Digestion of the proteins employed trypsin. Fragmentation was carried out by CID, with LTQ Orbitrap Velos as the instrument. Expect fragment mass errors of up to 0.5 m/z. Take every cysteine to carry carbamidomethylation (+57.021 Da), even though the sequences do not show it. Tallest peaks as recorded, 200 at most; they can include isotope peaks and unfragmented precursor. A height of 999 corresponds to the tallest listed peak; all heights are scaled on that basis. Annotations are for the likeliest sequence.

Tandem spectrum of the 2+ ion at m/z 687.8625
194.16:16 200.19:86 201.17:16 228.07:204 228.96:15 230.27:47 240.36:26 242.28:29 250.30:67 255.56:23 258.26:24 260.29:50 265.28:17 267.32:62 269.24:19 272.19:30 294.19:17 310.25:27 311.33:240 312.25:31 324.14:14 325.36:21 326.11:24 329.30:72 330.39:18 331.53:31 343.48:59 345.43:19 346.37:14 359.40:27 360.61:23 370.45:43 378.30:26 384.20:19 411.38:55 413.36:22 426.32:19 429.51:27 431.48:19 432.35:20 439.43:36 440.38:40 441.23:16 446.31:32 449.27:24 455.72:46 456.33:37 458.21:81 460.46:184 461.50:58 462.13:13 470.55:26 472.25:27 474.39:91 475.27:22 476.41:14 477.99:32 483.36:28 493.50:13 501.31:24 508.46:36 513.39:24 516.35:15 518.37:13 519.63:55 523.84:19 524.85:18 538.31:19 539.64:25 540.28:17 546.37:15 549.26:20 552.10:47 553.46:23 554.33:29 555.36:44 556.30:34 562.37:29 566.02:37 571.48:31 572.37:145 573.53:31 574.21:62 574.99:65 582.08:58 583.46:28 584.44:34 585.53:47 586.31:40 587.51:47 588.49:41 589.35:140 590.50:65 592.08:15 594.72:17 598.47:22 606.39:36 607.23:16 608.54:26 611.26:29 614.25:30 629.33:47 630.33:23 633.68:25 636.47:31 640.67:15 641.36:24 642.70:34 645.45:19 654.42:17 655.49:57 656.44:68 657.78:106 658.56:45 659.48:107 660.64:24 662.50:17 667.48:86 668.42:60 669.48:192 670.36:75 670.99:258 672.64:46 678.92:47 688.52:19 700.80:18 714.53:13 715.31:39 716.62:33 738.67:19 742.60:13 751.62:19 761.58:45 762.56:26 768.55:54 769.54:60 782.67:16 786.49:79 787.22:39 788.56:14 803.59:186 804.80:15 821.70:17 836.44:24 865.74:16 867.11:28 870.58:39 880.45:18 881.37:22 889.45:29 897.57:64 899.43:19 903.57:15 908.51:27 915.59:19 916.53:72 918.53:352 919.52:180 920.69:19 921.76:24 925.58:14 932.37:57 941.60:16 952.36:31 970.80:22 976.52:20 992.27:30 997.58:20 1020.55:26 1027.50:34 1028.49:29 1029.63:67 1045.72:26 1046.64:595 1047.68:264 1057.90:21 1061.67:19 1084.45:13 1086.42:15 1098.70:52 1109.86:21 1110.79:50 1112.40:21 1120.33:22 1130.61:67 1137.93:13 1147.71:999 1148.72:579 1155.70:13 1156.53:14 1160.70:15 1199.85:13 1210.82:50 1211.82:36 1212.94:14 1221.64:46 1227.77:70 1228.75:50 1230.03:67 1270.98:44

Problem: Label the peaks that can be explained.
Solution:
260.29: y(2)
460.46: y(4)
589.35: y(5)
803.59: y(7)
918.53: y(8)
1046.64: y(9)
1147.71: y(10)
228.07: b(2)
329.30: b(3)
572.37: b(5)
242.28: y(2)-H2O
1029.63: y(9)-NH3
1130.61: y(10)-NH3
311.33: b(3)-H2O
440.38: b(4)-NH3
554.33: b(5)-H2O
555.36: b(5)-NH3
667.48: b(6)-H2O
768.55: b(7)-H2O
897.57: b(8)-H2O
1027.50: b(9)-NH3
200.19: a(2)
441.23: b(4)-NH3 isotope
461.50: y(4) isotope
573.53: b(5) isotope
590.50: y(5) isotope
919.52: y(8) isotope
1047.68: y(9) isotope
1148.72: y(10) isotope

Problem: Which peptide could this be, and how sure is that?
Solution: NLTQDITEEALK
Chance of being right: 99%
Not ruled out: nothing close

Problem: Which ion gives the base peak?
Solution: That's y(10) at m/z 1147.71, in other words the last 10 residues (TQDITEEALK), charge 1+.

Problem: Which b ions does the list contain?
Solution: b2, b3 and b5.

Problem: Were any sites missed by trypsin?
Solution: Missed sites: 0.

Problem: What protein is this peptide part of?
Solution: RRM domain-containing protein (A0A8R2LVV3), residues 348 to 359; it is shared, with other genes numbering 7.